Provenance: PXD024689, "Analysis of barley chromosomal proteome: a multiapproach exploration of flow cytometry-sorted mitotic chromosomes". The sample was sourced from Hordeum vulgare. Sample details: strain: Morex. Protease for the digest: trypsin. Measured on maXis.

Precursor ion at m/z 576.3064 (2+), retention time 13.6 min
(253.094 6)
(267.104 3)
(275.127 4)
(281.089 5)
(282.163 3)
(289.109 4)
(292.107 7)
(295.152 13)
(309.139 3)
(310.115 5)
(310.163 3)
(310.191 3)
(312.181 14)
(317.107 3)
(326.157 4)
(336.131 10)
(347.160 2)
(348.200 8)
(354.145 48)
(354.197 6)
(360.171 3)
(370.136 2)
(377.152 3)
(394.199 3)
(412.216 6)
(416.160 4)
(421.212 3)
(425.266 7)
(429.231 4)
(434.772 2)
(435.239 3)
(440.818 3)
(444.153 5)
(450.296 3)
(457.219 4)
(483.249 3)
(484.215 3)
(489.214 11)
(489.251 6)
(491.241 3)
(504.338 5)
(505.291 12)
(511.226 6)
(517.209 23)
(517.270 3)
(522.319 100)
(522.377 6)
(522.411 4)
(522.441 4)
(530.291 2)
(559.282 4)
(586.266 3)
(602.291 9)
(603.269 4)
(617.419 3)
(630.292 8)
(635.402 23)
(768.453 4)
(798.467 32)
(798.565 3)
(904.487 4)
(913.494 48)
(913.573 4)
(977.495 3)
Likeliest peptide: THDYLPIHR
ID confidence: 0.99
PTMs: none
Precursor mass error: +8.6 ppm
Precursor neutral mass: 1150.598 Da
Stretches of unproven order: T1-H2
Labelled peaks: 522.319 y4 | 354.145 b3 | 913.494 y7 | 798.467 y6 | 517.209 b4 | 635.402 y5 | 312.181 y2 | 295.152 y2-NH3 | 505.291 y4-NH3 | 489.214 a4 | 336.131 b3-H2O | 630.292 b5 | 425.266 y3 | 253.094 HD internal | 489.251 b8++ | 416.160 HDY internal | 517.270 y8-NH3++ | 977.495 b8